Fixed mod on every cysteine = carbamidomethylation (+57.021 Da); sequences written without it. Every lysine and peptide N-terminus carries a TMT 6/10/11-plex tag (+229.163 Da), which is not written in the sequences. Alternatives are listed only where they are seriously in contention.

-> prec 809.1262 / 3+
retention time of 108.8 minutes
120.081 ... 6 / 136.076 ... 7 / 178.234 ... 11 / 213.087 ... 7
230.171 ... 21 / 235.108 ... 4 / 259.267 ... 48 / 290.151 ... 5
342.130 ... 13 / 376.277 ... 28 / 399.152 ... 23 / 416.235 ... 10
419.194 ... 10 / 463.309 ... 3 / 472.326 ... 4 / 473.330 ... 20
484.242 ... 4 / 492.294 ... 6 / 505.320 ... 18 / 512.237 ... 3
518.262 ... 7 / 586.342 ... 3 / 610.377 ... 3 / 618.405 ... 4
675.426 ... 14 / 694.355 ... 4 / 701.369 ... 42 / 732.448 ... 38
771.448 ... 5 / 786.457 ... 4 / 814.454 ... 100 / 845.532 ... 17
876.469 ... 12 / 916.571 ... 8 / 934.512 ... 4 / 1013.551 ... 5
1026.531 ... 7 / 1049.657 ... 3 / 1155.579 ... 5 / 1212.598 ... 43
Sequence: AN(deam)GIDIPDEGLALALGGLEK
Estimated probability: 0.98
PTMs: deamidation on N2
Calculated monoisotopic mass: 2424.3518 Da
Precursor mass error: +2.1 ppm
Taxon: Bacillus subtilis
Observed mass: 2424.357 Da
Order not fixed by the main ion series: A1-N2, G3-I4, P7-D8, L11-L13
Explained peaks: y1 376.277; y2 505.320; y3 618.405; y4 675.426; y5 732.448; y6 845.532; y7 916.571; b2 416.235; b4 586.342; b5 701.369; b6 814.454; b8 1026.531; b9 1155.579; b10 1212.598; a6 786.457; internal PD 213.087; internal PDE 342.130; internal PDEG 399.152; internal PDEGL 512.237; whole tag 230.171

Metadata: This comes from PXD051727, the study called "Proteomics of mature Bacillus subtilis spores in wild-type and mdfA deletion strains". Origin (species): Bacillus subtilis PY79. Sample conditions: strain: PY79; material: mature spores; extract: high pH reversed-phase peptide fraction; fraction: 3. Proteolysis: trypsin. MS/MS acquired on Orbitrap Fusion.